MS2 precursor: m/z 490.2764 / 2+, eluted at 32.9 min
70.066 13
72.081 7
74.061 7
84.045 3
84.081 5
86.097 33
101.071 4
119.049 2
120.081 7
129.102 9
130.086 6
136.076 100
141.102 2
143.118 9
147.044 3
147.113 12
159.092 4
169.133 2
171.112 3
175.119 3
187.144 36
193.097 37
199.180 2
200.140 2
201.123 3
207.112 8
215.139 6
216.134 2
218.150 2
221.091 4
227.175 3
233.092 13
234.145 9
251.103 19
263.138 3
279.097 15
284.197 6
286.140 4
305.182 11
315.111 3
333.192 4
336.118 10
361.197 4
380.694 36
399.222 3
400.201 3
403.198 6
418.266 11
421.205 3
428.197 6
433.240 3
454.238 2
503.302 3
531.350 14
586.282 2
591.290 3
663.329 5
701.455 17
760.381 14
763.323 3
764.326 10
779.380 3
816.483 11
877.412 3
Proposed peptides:
* YDGIILASK 99%
Monoisotopic mass: 978.5386 Da
Mass error: -0.4 ppm
Bond coverage: 8 of 8
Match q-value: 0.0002
Marked peaks: 136.076 (imm Y) | 86.097 (imm L/I) | 251.103 (a2) | 701.455 (y7) | 279.097 (b2) | 531.350 (y5) | 147.113 (y1) | 305.182 (y3) | 418.266 (y4) | 816.483 (y8) | 336.118 (b3) | 143.118 (internal GI-CO) | 129.102 (y1-H2O) | 234.145 (y2) | 284.197 (internal GII) | 130.086 (y1-NH3) | 84.081 (imm K-NH3) | 286.140 (internal DGI) | 227.175 (internal II) | 399.222 (internal DGII) | 171.112 (internal GI) | 201.123 (y4-NH3^2+) | 216.134 (y2-H2O) | 199.180 (internal II-CO)

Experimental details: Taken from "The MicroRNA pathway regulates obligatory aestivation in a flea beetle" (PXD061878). The sample was sourced from Psylliodes chrysocephalus. Experimental condition: material: whole body, adult females (pool of 4). The protein sample was treated with trypsin for digestion. Instrument used: Q Exactive. Fragmentation used: HCD.